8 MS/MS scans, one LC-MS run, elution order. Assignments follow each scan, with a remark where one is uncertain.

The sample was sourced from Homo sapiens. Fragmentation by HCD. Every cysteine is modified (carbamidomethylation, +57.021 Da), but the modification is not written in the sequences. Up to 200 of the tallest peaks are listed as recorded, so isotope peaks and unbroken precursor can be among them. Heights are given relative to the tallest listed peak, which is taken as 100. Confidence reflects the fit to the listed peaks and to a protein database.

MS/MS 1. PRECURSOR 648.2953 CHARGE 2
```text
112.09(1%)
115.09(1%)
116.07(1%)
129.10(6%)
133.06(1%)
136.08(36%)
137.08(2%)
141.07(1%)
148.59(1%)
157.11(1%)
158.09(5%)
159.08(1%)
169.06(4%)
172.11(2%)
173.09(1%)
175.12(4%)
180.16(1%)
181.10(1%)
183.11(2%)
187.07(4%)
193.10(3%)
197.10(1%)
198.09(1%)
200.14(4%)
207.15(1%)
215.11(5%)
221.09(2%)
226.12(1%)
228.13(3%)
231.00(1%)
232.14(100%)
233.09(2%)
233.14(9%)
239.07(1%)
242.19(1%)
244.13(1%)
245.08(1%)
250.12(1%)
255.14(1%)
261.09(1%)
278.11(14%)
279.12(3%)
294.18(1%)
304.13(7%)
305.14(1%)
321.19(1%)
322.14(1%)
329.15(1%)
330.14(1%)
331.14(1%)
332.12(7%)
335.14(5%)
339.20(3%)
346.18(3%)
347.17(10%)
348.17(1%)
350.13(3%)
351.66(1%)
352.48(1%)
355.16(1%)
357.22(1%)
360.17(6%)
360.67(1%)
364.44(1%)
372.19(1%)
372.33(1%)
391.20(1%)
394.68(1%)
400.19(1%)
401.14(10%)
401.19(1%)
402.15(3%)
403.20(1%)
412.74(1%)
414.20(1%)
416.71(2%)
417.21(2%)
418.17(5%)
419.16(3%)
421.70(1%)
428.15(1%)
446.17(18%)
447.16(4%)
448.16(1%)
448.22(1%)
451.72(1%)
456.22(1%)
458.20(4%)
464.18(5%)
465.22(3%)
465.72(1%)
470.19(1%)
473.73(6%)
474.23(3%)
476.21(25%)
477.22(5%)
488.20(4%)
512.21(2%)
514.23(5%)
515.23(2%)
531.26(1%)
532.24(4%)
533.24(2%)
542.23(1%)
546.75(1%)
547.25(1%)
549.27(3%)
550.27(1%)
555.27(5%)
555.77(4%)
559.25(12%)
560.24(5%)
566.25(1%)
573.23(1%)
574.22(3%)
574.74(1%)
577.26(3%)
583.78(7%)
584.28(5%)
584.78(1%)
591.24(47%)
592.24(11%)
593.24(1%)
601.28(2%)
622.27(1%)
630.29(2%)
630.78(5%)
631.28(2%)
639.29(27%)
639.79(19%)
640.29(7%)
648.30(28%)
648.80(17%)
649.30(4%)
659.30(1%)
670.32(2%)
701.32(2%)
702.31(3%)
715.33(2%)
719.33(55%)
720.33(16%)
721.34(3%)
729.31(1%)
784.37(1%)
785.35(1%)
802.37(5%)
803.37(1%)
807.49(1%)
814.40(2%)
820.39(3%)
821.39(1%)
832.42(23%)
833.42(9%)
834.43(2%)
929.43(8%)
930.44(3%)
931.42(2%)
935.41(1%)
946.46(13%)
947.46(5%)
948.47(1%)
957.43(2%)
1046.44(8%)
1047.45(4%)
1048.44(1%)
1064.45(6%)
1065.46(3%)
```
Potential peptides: {"EGYNLKDEDGR": "99%"}
Peak labels: imm(R-NH3) 112.09; imm(Y) 136.08; imm(Y) isotope 137.08; y1-H2O 157.11; y1-NH3 158.09; a2 159.08; b2-H2O 169.06; y1 175.12; b2 187.07; internal GY-CO 193.10; internal NL-CO 200.14; y2-NH3 215.11; internal GY 221.09; internal NL 228.13; y2 232.14; y2 isotope 233.14; internal LK 242.19; internal KD 244.13; internal DE 245.08; internal YN-CO 250.12; internal YN 278.11; internal YN isotope 279.12; a3 322.14; y3-H2O 329.15; y3-NH3 330.14; b3-H2O 332.12; internal GYN 335.14; y3 347.17; y3 isotope 348.17; b3 350.13; y6-NH3++ 351.66; internal LKD 357.22; y6++ 360.17; y6++ isotope 360.67; internal YNL 391.20; y7++ 416.71; y7++ isotope 417.21; b4-H2O 446.17; internal GYNL 448.22; y4-H2O 458.20; b4 464.18; y8-NH3++ 465.22; y8-NH3++ isotope 465.72; y8++ 473.73; y8++ isotope 474.23; y4 476.21; y4 isotope 477.22; internal KDED 488.20; a5 549.27; a5 isotope 550.27; y9++ 555.27; y9++ isotope 555.77; b5-H2O 559.25; y5-H2O 573.23; b5 577.26; y10++ 583.78; y10++ isotope 584.28; y10++ 2nd isotope 584.78; y5 591.24; y5 isotope 592.24; y5 2nd isotope 593.24; prec-H2O++ 639.29; prec-H2O++ isotope 639.79; prec-H2O++ 2nd isotope 640.29; prec++ 648.30; prec++ isotope 648.80; prec++ 2nd isotope 649.30; y6-H2O 701.32; y6-NH3 702.31; y6 719.33; y6 isotope 720.33; y6 2nd isotope 721.34; b7-H2O 802.37; b7-H2O isotope 803.37; b7 820.39; b7 isotope 821.39; y7 832.42; y7 isotope 833.42; y7 2nd isotope 834.43; y8-NH3 929.43; y8-NH3 isotope 930.44; b8-H2O 931.42; y8 946.46; y8 isotope 947.46; y8 2nd isotope 948.47; b9-H2O 1046.44; b9-H2O isotope 1047.45; b9 1064.45; b9 isotope 1065.46

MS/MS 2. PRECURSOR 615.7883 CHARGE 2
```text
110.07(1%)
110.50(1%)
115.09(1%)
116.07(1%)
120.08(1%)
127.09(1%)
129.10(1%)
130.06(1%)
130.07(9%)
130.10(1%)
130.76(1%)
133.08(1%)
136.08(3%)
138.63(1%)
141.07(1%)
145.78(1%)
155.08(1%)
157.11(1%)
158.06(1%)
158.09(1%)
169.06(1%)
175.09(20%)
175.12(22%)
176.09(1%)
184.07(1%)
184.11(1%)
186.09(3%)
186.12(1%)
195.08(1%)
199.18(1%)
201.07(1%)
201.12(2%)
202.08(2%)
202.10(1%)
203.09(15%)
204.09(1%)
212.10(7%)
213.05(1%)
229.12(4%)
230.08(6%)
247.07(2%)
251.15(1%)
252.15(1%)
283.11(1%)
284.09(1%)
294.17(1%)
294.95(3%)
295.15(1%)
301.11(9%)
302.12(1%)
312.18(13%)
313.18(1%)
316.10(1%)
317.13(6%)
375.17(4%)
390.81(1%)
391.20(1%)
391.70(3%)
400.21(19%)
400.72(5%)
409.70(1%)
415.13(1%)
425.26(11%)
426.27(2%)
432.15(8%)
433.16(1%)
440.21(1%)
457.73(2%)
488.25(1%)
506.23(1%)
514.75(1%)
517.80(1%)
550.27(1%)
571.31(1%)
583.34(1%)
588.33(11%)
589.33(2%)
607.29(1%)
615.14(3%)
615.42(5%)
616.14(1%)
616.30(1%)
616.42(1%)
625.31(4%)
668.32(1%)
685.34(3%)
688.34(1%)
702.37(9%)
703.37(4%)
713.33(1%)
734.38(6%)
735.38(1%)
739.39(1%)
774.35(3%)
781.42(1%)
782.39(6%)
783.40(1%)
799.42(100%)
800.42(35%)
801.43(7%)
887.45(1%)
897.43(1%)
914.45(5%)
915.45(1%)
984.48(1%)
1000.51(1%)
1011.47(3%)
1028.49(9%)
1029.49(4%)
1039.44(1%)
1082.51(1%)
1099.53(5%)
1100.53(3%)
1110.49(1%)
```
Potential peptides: {"MANDPNYLHR": "99%"}
Peak labels: imm(H) 110.07; imm(Y) 136.08; y1-H2O 157.11; y1-NH3 158.09; a2 175.09; y1 175.12; a2 isotope 176.09; internal PN-CO 184.11; internal AN 186.09; internal ND-CO 202.08; b2 203.09; b2 isotope 204.09; internal PN 212.10; internal ND 230.08; internal LH 251.15; y2-H2O 294.17; y2-NH3 295.15; internal AND 301.11; internal AND isotope 302.12; y2 312.18; y2 isotope 313.18; b3 317.13; internal PNY 375.17; y6-NH3++ 391.70; y6++ 400.21; y6++ isotope 400.72; b4-NH3 415.13; y3 425.26; y3 isotope 426.27; b4 432.15; b4 isotope 433.16; y7++ 457.73; internal PNYL 488.25; y8-NH3++ 506.23; y8++ 514.75; y9++ 550.27; y4 588.33; y4 isotope 589.33; internal PNYLH 625.31; y5-NH3 685.34; y5 702.37; y5 isotope 703.37; y6-NH3 782.39; y6-NH3 isotope 783.40; y6 799.42; y6 isotope 800.42; y6 2nd isotope 801.43; y7-NH3 897.43; y7 914.45; y7 isotope 915.45; y8-NH3 1011.47; y8 1028.49; y8 isotope 1029.49; y9-NH3 1082.51; y9 1099.53; y9 isotope 1100.53

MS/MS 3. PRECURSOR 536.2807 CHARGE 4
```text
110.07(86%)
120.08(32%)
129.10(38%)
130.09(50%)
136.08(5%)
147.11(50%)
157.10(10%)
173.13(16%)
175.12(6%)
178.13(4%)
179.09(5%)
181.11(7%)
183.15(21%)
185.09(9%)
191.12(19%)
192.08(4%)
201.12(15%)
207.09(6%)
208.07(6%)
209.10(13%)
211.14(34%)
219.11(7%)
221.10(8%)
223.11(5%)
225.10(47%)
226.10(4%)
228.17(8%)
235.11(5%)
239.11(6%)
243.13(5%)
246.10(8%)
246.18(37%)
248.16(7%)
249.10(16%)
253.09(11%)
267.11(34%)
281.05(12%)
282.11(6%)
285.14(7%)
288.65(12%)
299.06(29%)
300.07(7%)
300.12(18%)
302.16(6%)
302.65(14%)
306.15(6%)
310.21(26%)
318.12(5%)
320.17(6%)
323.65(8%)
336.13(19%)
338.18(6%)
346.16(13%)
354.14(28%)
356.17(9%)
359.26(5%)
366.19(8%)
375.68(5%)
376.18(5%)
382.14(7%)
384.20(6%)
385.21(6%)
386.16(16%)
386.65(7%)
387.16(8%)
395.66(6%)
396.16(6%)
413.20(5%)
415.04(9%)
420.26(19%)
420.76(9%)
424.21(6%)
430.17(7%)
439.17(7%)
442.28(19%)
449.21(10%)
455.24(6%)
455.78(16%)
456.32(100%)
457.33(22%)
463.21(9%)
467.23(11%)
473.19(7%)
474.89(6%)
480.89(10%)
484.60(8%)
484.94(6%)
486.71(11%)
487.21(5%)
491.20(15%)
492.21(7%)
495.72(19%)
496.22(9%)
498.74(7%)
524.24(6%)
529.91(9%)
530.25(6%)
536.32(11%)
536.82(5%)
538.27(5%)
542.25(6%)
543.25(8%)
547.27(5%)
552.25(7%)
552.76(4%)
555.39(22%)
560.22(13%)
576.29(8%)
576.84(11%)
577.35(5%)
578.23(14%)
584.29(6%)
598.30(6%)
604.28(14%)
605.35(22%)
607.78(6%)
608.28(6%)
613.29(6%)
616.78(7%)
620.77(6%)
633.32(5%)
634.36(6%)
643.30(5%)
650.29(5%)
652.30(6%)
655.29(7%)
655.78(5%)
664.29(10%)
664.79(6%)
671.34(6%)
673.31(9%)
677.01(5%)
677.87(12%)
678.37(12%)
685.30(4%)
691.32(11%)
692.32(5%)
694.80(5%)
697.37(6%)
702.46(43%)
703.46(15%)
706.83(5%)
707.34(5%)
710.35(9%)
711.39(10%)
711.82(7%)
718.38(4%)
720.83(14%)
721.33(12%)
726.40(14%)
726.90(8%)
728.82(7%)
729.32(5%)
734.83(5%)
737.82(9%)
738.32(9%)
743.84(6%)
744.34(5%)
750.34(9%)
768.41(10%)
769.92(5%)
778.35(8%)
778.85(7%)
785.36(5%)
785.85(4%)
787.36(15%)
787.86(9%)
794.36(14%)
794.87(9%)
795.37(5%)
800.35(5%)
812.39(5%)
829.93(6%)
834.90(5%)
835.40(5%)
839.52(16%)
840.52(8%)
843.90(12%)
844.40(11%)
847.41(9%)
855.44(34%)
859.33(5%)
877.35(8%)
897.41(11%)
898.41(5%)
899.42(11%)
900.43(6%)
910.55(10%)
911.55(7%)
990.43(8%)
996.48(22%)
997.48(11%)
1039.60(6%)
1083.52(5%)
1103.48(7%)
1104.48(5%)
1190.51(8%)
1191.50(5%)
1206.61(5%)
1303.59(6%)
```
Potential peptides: {"ISHEHSPSDLEAHFVPLVK": "99%"}
Peak labels: imm(H) 110.07; imm(F) 120.08; y1-H2O 129.10; y1-NH3 130.09; y1 147.11; internal SP-CO 157.10; a2 173.13; internal AH-CO 181.11; internal PL-CO 183.15; internal SP 185.09; b2 201.12; internal SH-H2O 207.09; internal AH 209.10; internal PL 211.14; internal SH 225.10; internal SH isotope 226.10; y2-H2O 228.17; internal HE-CO 239.11; internal LE 243.13; y2 246.18; internal HE-H2O 249.10; internal HE 267.11; internal PSD-H2O 282.11; internal HF 285.14; internal PSD 300.12; b5++ 302.65; internal VPL 310.21; b3-H2O 320.17; internal SHE-H2O 336.13; b3 338.18; b6++ 346.16; internal SHE 354.14; internal AHF 356.17; y3 359.26; internal HFV 384.20; internal PSDL 413.20; y7++ 420.26; y7++ isotope 420.76; b4-H2O 449.21; internal AHFV 455.24; y8++ 455.78; y4 456.32; y4 isotope 457.33; b4 467.23; b13+++ 480.89; y13+++ 484.60; y13+++ isotope 484.94; b9-H2O++ 486.71; b9-H2O++ isotope 487.21; internal SHEH 491.20; b9++ 495.72; b9++ isotope 496.22; b14+++ 529.91; b14+++ isotope 530.25; internal PSDLE 542.25; y5 555.39; a5 576.29; y10++ 576.84; b5 604.28; b11-H2O++ 607.78; b11-H2O++ isotope 608.28; internal PSDLEA 613.29; b11++ 616.78; y11++ 634.36; b12-H2O++ 643.30; b12++ 652.30; b6-H2O 673.31; y18+++ 677.01; y12++ 677.87; y12++ isotope 678.37; b6 691.32; b6 isotope 692.32; y6 702.46; y6 isotope 703.46; b13-H2O++ 711.82; b13++ 720.83; b13++ isotope 721.33; y13++ 726.40; y13++ isotope 726.90; y14++ 769.92; b14-H2O++ 785.36; b14++ 794.36; b14++ isotope 794.87; b14++ 2nd isotope 795.37; y15-NH3++ 829.93; b15-H2O++ 834.90; b15-H2O++ isotope 835.40; y7 839.52; y7 isotope 840.52; b15++ 843.90; b15++ isotope 844.40; y8 910.55; b9 990.43; y9 1039.60; b12 1303.59

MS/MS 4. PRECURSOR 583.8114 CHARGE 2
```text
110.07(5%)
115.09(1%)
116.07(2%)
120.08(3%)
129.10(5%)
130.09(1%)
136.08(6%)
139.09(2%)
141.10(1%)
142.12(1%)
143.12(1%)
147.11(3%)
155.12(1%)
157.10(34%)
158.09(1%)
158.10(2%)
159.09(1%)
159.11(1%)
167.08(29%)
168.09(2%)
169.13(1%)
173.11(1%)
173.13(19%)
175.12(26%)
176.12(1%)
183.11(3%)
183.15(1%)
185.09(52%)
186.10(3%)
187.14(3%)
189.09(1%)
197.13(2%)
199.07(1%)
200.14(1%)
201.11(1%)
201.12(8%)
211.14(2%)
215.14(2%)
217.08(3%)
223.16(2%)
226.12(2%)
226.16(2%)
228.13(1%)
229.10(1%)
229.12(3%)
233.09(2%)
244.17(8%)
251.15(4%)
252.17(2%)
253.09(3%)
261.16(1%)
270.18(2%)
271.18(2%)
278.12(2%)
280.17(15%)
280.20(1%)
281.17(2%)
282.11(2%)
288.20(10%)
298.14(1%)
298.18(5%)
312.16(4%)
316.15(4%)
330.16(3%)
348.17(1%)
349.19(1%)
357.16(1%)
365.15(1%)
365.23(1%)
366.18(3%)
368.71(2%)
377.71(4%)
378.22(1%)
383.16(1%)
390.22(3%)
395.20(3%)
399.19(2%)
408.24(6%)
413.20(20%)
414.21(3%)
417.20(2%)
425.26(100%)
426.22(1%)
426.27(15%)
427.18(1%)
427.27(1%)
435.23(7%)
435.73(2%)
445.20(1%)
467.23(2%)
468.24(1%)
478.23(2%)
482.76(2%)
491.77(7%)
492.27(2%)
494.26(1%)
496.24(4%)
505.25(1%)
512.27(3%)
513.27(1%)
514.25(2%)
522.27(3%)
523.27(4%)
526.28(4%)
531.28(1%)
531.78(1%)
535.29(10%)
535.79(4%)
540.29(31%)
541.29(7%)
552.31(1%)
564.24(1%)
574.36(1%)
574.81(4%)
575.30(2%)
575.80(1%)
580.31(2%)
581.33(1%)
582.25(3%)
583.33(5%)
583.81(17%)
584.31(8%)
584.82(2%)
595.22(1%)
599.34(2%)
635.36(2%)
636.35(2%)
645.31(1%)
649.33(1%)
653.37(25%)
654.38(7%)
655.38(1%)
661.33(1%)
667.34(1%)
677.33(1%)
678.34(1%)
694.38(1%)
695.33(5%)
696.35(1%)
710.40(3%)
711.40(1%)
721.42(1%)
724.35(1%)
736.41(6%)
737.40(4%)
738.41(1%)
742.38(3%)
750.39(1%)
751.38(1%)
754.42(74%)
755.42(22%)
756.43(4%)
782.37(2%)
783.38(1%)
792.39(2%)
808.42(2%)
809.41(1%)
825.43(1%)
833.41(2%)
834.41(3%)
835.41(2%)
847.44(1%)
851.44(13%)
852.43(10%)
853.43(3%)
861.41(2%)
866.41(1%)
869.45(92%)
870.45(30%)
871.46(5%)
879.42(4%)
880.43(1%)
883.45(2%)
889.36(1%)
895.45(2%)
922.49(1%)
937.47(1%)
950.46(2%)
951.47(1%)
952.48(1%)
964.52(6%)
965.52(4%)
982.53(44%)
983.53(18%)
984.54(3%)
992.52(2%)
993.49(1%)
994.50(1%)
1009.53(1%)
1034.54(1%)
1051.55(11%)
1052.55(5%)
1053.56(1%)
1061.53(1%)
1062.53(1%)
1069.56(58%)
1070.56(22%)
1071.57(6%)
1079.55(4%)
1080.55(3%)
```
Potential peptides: {"PSIDTLDHIR": "99%"}
Peak labels: imm(H) 110.07; a2 157.10; y1-NH3 158.09; a2 isotope 158.10; b2-H2O 167.08; b2-H2O isotope 168.09; internal SI-CO 173.13; y1 175.12; y1 isotope 176.12; internal SI-H2O 183.11; b2 185.09; b2 isotope 186.10; internal TL-CO 187.14; internal DT-CO 189.09; internal TL-H2O 197.13; internal DT-H2O 199.07; internal SI 201.12; internal TL 215.14; internal DT 217.08; internal HI-CO 223.16; internal ID 229.12; internal HI 251.15; internal DH 253.09; a3 270.18; y2-NH3 271.18; b3-H2O 280.17; b3-H2O isotope 281.17; y2 288.20; b3 298.18; internal IDT-H2O 312.16; internal SID 316.15; internal IDT 330.16; internal LDH 366.18; y6-H2O++ 368.71; y6++ 377.71; y6++ isotope 378.22; b4-H2O 395.20; y3-NH3 408.24; b4 413.20; b4 isotope 414.21; internal SIDT 417.20; y3 425.26; y7-H2O++ 426.22; y3 isotope 426.27; y3 2nd isotope 427.27; y7++ 435.23; y7++ isotope 435.73; internal DTLD 445.20; internal TLDH 467.23; y8-H2O++ 482.76; y8++ 491.77; y8++ isotope 492.27; b5-H2O 496.24; b5 514.25; y4-H2O 522.27; y4-NH3 523.27; y9-H2O++ 526.28; y9++ 535.29; y9++ isotope 535.79; y4 540.29; y4 isotope 541.29; prec-H2O++ 574.81; prec-H2O++ isotope 575.30; prec++ 583.81; prec++ isotope 584.31; prec++ 2nd isotope 584.82; y5-H2O 635.36; y5-NH3 636.35; y5 653.37; y5 isotope 654.38; y5 2nd isotope 655.38; b7-H2O 724.35; y6-H2O 736.41; y6 754.42; y6 isotope 755.42; y6 2nd isotope 756.43; y7-H2O 851.44; y7-NH3 852.43; y7-NH3 isotope 853.43; b8-H2O 861.41; y7 869.45; y7 isotope 870.45; y7 2nd isotope 871.46; b8 879.42; b8 isotope 880.43; y8-H2O 964.52; y8-H2O isotope 965.52; y8 982.53; y8 isotope 983.53; y8 2nd isotope 984.54; y9-H2O 1051.55; y9-H2O isotope 1052.55; y9-H2O 2nd isotope 1053.56; y9 1069.56; y9 isotope 1070.56; y9 2nd isotope 1071.57

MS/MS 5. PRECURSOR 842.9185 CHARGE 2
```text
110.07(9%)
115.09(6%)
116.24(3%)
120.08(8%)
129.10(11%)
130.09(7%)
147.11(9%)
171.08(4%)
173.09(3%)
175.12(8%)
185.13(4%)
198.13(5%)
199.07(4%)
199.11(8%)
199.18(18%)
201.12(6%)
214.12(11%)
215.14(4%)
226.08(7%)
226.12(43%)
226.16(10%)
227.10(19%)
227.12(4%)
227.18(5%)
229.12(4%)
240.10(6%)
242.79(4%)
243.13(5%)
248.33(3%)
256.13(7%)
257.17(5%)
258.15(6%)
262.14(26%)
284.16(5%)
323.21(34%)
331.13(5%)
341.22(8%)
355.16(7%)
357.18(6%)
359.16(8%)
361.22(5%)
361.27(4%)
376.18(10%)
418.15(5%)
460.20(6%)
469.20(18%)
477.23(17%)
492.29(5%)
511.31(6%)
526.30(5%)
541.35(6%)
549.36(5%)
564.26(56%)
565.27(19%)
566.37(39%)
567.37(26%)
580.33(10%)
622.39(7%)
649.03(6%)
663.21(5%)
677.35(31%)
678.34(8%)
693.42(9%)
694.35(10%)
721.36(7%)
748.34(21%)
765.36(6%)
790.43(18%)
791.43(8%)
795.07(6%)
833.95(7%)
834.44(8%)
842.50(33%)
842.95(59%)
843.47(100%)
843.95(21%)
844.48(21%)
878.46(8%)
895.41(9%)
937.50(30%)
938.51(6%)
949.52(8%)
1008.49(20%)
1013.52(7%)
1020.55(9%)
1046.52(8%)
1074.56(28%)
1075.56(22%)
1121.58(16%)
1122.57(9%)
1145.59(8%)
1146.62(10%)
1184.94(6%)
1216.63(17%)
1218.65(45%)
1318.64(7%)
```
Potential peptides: {"PQQ[+0.9840]NAAHFLLSTNDK": "55%", "PQ[+0.9840]QNAAHFLLSTNDK": "40%"}
Too few site-determining ions to place the modification firmly.
Peak labels, assuming the first: imm(H) 110.07; imm(F) 120.08; y1-H2O 129.10; y1-NH3 130.09; y1 147.11; a2 198.13; internal LL-CO 199.18; internal LS 201.12; b2 226.12; b2 isotope 227.12; internal LL 227.18; y2 262.14; internal TND 331.13; b3 355.16; y3-NH3 359.16; y3 376.18; internal STND 418.15; y4-NH3 460.20; b4 469.20; y4 477.23; y5 564.26; y5 isotope 565.27; y6 677.35; y13-H2O++ 721.36; b7 748.34; y7 790.43; y7 isotope 791.43; b8 895.41; y8 937.50; y8 isotope 938.51; b9 1008.49; y9 1074.56; y9 isotope 1075.56; b10 1121.58; y10 1145.59; y11 1216.63

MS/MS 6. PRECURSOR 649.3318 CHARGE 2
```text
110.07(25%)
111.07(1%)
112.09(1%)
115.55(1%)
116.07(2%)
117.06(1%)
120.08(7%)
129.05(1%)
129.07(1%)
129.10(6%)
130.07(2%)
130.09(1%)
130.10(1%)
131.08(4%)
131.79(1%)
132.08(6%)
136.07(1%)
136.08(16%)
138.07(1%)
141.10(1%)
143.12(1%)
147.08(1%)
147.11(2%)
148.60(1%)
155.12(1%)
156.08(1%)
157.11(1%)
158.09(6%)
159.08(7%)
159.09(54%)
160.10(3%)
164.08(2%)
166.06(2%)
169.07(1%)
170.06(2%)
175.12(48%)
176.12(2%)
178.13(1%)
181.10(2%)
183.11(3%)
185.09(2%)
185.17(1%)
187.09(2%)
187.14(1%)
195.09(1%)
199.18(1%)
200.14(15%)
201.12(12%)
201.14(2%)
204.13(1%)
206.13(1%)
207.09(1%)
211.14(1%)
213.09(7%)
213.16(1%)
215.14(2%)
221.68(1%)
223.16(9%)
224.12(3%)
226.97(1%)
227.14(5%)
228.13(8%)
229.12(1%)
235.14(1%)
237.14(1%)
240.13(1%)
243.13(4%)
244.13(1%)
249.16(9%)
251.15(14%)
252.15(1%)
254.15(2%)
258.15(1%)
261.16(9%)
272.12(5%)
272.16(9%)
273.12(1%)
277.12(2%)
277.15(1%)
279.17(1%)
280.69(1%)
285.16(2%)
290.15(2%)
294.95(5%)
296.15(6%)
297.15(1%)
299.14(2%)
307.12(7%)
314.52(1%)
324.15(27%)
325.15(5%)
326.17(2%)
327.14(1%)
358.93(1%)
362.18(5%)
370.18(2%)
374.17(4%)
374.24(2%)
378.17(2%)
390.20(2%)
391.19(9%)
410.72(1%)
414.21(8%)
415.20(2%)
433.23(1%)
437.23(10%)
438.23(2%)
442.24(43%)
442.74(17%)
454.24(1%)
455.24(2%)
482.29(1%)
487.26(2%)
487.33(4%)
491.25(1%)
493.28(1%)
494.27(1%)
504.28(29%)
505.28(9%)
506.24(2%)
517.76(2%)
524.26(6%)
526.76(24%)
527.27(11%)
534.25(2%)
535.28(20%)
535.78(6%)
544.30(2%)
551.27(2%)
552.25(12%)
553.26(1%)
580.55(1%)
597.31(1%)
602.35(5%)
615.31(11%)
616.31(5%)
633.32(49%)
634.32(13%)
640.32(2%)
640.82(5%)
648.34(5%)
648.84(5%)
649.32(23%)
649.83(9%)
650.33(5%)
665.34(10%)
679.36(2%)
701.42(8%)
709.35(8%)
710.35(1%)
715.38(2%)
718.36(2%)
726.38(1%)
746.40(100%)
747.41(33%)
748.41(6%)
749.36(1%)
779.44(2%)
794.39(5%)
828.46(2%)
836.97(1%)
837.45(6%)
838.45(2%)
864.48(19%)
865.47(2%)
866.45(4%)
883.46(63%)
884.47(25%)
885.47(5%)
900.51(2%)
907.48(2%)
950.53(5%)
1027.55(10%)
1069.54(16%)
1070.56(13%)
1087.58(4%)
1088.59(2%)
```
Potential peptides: {"N[+0.9840]LWHLEITDR": "99%"}
Peak labels: imm(H) 110.07; imm(H) isotope 111.07; imm(R-NH3) 112.09; y1-H2O 157.11; y1-NH3 158.09; imm(W) 159.09; imm(W) isotope 160.10; y1 175.12; y1 isotope 176.12; internal IT-CO 187.14; a2 201.12; internal IT 215.14; internal HL-CO 223.16; b2 229.12; internal LE 243.13; internal HL 251.15; y2-NH3 273.12; y2 290.15; internal WH-CO 296.15; internal WH-CO isotope 297.15; internal WH 324.15; internal WH isotope 325.15; y3-NH3 374.17; y3 391.19; b3 415.20; internal LWH 437.23; internal LWH isotope 438.23; y7++ 442.24; y7++ isotope 442.74; b7++ 454.24; y4-NH3 487.26; internal HLEI 493.28; y4 504.28; y4 isotope 505.28; a4 524.26; y8-NH3++ 526.76; y8-NH3++ isotope 527.27; b4-H2O 534.25; y8++ 535.28; y8++ isotope 535.78; b4 552.25; b4 isotope 553.26; y5-H2O 615.31; y5 633.32; y5 isotope 634.32; prec-H2O++ 640.32; prec-NH3++ 640.82; b5 665.34; y6 746.40; y6 isotope 747.41; y6 2nd isotope 748.41; b6 794.39; y7 883.46; y7 isotope 884.47; y7 2nd isotope 885.47; b7 907.48; y8 1069.54

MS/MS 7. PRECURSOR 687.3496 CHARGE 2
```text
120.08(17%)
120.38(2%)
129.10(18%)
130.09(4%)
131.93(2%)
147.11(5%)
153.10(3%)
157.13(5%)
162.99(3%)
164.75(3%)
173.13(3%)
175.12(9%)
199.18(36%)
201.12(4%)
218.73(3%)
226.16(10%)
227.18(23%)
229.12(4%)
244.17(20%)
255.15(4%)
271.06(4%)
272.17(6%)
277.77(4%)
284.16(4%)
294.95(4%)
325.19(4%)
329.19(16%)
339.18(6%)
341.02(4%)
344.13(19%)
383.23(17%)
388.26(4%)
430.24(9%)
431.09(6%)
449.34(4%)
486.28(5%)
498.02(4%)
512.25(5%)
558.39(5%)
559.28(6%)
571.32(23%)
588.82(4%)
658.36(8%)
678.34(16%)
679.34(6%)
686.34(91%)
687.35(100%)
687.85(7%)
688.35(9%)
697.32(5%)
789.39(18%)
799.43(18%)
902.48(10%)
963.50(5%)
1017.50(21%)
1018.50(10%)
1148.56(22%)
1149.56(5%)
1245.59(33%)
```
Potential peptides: {"KPMDLMVEASPR": "99%"}
Peak labels: y1 175.12; b2 226.16; y2-NH3 255.15; y2 272.17; b3-H2O 339.18; internal PMD 344.13; y4 430.24; y5 559.28; y6 658.36; prec-H2O++ 678.34; prec++ 687.35; prec++ isotope 687.85; prec++ 2nd isotope 688.35; y7 789.39; y8 902.48; y9 1017.50; y9 isotope 1018.50; y10 1148.56; y10 isotope 1149.56; y11 1245.59

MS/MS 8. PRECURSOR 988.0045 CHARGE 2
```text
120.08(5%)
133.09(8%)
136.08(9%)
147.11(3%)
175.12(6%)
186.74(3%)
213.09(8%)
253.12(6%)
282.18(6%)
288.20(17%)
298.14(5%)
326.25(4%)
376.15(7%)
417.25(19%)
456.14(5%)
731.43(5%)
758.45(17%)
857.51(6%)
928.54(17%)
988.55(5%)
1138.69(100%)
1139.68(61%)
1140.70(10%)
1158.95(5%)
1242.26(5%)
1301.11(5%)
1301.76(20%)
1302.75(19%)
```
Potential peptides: {"ADGDDSLYPIAVLIDELR": "90%"}
Peak labels: imm(Y) 136.08; y1 175.12; internal PIA 282.18; y2 288.20; internal VLI 326.25; y3 417.25; b5-H2O 456.14; y6 758.45; y7 857.51; y8 928.54; y10 1138.69; y10 isotope 1139.68; y11 1301.76; y11 isotope 1302.75